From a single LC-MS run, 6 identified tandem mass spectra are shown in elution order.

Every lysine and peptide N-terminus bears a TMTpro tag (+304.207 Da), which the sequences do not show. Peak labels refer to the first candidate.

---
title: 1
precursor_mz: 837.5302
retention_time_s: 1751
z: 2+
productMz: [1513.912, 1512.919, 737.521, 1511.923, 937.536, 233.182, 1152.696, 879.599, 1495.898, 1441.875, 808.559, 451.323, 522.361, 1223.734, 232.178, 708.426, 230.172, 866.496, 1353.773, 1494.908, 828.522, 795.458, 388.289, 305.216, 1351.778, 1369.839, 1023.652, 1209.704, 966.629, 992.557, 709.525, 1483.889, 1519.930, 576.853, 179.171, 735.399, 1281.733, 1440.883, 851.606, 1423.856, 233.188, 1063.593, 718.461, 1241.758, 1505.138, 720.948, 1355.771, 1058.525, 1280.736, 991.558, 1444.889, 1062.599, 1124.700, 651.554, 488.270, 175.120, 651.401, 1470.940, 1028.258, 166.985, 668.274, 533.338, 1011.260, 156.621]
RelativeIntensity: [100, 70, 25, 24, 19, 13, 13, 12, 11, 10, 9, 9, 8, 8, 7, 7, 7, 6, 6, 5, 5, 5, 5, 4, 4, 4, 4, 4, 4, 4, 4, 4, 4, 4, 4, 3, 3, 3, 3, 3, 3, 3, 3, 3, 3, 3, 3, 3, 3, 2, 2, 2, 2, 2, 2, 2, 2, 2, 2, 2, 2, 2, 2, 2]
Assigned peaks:
- y1 +K, 451.32
- y2 +A, 522.36
- y3 +E, 651.40
- y4 +G, 708.43
- y5 +S, 795.46
- y6 +A, 866.50
- y7 +A, 937.54
- b1 +K, 737.52
- b2 +A, 808.56
- b3 +A, 879.60
- b4 +S, 966.63
- b5 +G, 1023.65
- b6 +E, 1152.70
- b6²⁺, 576.85
- b7 +A, 1223.73
- a1, 709.53
- a3, 851.61
- a6, 1124.70
- parent-H2O²⁺, 828.52
- cleaved tag, 305.22
Top candidate: KAASGEAK
Probability correct: 90%

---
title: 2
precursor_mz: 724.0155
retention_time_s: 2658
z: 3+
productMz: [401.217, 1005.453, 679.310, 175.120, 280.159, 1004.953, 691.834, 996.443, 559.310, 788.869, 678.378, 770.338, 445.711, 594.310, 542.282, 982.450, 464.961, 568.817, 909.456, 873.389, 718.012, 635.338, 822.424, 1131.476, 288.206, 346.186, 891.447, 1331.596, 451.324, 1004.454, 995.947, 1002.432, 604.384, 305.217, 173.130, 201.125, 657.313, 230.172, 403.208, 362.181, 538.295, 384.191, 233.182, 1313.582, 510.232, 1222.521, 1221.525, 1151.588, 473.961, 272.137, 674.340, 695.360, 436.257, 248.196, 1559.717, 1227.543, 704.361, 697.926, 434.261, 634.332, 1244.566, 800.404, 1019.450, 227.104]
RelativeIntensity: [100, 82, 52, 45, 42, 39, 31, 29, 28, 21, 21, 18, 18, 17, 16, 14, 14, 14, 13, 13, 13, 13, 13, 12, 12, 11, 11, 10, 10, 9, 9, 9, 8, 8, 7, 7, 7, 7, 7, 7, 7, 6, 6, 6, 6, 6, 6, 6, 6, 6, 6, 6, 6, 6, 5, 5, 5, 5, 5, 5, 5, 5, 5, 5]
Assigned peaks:
- y1 +R, 175.12
- y3 +GN, 346.19
- y5 +GR, 559.31
- y5²⁺, 280.16
- y6 +D, 674.34
- y8²⁺ +SE, 445.71
- y9 +E, 1019.45
- y9²⁺, 510.23
- y14²⁺, 788.87
- b3 +SSD, 594.31
- b5 +EV, 822.42
- b6 +S, 909.46
- b8 +LE, 1151.59
- y2-NH3, 272.14
- y5-NH3, 542.28
- y6-NH3, 657.31
- y8-NH3, 873.39
- y9-NH3, 1002.43
- y10-NH3, 1131.48
- y11-NH3, 1244.57
- y12-NH3, 1331.60
- y14-NH3, 1559.72
- b6-H2O, 891.45
- parent-H2O³⁺, 718.01
- cleaved tag, 305.22
Top candidate: SSDEVSLEESEDGRGNR
Probability correct: 99%
From protein: FERM, ARHGEF and pleckstrin domain-containing protein 2 (Farp2, Q91VS8)
Residues: 879-895
Taxon: Mus musculus

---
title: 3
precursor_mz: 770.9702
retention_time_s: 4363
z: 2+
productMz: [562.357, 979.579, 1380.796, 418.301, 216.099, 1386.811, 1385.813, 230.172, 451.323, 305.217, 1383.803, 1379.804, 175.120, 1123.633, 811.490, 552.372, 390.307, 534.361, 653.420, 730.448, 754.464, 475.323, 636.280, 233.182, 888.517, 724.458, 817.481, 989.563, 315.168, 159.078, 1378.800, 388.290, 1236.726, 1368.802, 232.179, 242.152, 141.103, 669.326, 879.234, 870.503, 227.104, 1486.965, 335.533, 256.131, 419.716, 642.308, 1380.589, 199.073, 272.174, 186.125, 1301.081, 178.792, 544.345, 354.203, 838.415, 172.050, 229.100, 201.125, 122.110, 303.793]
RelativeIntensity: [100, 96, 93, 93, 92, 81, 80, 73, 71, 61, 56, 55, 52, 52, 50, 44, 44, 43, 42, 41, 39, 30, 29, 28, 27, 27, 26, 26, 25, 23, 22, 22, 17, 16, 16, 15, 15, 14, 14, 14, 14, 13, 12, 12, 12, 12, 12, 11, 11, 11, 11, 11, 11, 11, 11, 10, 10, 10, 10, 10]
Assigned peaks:
- y1 +K, 451.32
- y2 +T, 552.37
- y3 +T, 653.42
- y4 +A, 724.46
- y5 +S, 811.49
- y7 +PA, 979.58
- y9 +GS, 1123.63
- b1 +L, 418.30
- b2 +G, 475.32
- b3 +S, 562.36
- b5 +PA, 730.45
- b6 +S, 817.48
- b7 +A, 888.52
- b8 +T, 989.56
- b3-H2O, 544.35
- b7-H2O, 870.50
- a1, 390.31
- a3, 534.36
- internal AS, 159.08
- internal SPA, 256.13
- cleaved tag, 305.22
Top candidate: LGSPASATTK
Probability correct: 99%
From protein: Seizure 6-like protein (Sez6l, Q6P1D5)
Residues: 127-136
Taxon: Mus musculus

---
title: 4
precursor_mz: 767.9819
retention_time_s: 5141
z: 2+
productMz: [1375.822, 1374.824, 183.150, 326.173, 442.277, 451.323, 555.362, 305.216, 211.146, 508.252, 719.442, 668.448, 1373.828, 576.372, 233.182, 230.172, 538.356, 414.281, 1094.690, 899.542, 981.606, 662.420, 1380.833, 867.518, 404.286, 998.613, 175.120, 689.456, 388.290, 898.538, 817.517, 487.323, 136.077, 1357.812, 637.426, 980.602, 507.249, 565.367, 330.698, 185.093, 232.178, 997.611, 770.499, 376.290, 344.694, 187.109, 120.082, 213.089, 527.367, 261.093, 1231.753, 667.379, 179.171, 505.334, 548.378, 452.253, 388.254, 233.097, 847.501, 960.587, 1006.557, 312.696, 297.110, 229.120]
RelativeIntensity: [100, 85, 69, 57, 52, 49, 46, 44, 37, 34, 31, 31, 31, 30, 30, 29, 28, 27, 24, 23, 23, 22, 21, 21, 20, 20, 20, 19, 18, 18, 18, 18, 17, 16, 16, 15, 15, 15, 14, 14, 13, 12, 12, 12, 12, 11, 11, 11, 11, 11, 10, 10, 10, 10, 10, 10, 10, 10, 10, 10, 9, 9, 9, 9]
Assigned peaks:
- y1 +K, 451.32
- y2 +S, 538.36
- y3 +V, 637.43
- y5 +TE, 867.52
- y6 +L, 980.60
- b1 +H, 442.28
- b2 +L, 555.36
- b3 +L, 668.45
- b5 +TE, 898.54
- b6 +V, 997.61
- a1, 414.28
- a2, 527.37
- cleaved tag, 305.22
Top candidate: HLLTEVSK
Probability correct: 99%
From protein: Activity-regulated cytoskeleton-associated protein (Arc, Q9WV31)
Residues: 48-55
Taxon: Mus musculus

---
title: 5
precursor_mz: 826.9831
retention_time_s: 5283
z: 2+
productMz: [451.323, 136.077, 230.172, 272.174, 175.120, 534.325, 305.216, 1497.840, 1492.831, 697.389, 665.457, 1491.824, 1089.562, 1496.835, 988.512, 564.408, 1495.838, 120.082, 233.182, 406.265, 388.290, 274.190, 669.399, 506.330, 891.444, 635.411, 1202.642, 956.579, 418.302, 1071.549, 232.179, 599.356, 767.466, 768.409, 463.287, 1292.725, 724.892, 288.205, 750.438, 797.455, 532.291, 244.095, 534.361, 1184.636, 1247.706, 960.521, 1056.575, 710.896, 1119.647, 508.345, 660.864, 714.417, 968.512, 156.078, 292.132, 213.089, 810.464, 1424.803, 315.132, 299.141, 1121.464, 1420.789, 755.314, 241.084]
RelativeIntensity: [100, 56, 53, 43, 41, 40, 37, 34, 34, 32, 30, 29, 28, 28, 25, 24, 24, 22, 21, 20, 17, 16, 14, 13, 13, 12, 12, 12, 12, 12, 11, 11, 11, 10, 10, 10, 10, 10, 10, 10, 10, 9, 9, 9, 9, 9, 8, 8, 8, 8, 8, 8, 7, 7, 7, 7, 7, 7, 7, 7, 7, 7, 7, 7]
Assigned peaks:
- y1 +K, 451.32
- y2 +I, 564.41
- y3 +T, 665.46
- y5 +QY, 956.58
- y6 +Y, 1119.65
- y8 +GA, 1247.71
- b1 +T, 406.27
- b2 +G, 463.29
- b3 +A, 534.33
- b4 +Y, 697.39
- b6 +QY, 988.51
- b7 +T, 1089.56
- b8 +I, 1202.64
- b7-H2O, 1071.55
- b8-H2O, 1184.64
- a3, 506.33
- a6, 960.52
- internal GAY, 292.13
- immonium Y, 136.08
- cleaved tag, 305.22
Top candidate: TGAYQYTIK
Probability correct: 99%
From protein: Nuclear pore membrane glycoprotein 210 (Nup210, Q9QY81)
Residues: 469-477
Taxon: Mus musculus

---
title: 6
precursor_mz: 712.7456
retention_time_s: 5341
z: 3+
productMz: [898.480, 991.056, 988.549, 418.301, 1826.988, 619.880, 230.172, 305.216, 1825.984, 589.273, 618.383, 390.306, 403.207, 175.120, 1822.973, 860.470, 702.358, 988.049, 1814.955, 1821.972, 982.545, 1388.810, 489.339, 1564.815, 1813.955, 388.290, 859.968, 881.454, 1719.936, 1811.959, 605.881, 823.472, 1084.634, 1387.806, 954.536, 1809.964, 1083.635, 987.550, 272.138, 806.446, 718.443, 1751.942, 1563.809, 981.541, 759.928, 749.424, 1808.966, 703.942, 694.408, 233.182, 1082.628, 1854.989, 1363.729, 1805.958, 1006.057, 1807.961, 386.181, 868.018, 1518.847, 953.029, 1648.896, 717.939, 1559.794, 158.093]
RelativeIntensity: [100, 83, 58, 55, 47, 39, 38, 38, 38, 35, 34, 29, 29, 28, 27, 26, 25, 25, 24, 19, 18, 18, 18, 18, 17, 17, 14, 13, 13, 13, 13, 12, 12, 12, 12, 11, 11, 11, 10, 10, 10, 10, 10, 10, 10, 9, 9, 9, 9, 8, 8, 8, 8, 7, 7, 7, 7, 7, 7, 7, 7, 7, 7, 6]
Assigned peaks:
- y1 +R, 175.12
- y3 +NN, 403.21
- y5 +GE, 589.27
- y6 +L, 702.36
- y8 +PV, 898.48
- y10 +GK, 1387.81
- y10²⁺, 694.41
- y11 +M, 1518.85
- y11²⁺, 759.93
- y13²⁺ +AE, 859.97
- b1 +I, 418.30
- b2 +A, 489.34
- b3 +E, 618.38
- b4 +M, 749.42
- b5 +G, 806.45
- b6²⁺ +K, 619.88
- b8²⁺ +PV, 717.94
- y1-NH3, 158.09
- y2-NH3, 272.14
- y3-NH3, 386.18
- y8-NH3, 881.45
- a1, 390.31
- cleaved tag, 305.22
- b8²⁺ iso1, 718.44
- y13²⁺ iso1, 860.47
- y10 iso1, 1388.81
Top candidate: IAEMGKPVLGENNR
Probability correct: 99%

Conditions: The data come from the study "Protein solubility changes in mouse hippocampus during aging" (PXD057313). Derived from Mus musculus. Sample conditions: run type: fraction series; material: hippocampus; fraction: 9. Digestion of the proteins employed trypsin. For these measurements the instrument was Orbitrap Exploris 480 and fragmentation was done by HCD.